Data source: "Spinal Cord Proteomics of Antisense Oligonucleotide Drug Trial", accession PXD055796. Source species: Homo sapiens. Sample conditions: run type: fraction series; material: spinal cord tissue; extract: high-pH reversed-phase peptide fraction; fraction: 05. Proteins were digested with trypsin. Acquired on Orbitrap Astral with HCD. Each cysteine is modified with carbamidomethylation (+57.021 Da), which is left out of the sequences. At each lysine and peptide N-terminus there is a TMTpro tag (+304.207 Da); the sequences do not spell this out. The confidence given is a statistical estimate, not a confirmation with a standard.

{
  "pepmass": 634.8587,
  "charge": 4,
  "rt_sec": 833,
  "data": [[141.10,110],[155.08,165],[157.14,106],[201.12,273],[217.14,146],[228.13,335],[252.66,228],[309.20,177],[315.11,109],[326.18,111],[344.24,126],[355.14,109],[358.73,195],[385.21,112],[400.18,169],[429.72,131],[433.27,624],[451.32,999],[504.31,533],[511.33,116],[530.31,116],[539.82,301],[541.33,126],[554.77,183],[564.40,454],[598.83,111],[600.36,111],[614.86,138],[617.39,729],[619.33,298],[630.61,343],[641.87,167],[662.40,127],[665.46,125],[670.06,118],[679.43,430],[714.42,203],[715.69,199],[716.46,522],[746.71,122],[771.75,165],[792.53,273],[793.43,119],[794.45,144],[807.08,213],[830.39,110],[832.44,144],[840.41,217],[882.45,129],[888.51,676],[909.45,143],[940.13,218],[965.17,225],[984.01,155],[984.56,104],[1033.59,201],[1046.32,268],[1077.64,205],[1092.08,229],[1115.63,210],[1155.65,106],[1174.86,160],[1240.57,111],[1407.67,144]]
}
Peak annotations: 451.32: y1 +K, 564.40: y2 +L, 679.43: y3 +D, 619.33: y8++, 433.27: b1 +Q, 504.31: b2 +A, 617.39: b3 +I, 716.46: b4 +V, 888.51: b6 +GD, 1115.63: b8 +IN, 662.40: y3-NH3, 530.31: y7-H2O++, 600.36: b3-NH3, 984.56: b7-NH3, 155.08: int PG, 228.13: int IN, 315.11: int CPG, 385.21: int IVGD, 400.18: int GDIN
Shortlist: {"QAIVGDINIACPGMLDLK": "99%"}
Modifications: only the fixed ones
Chemical formula: C99[13C]14H192N24[15N]4O32S2
Calculated monoisotopic mass: 2535.4050 Da
Bonds covered: 10 of 17
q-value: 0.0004
Source protein: Acyl-CoA-binding domain-containing protein 7 (ACBD7, Q8N6N7)
Residues: 35-52
Protein's organism: Homo sapiens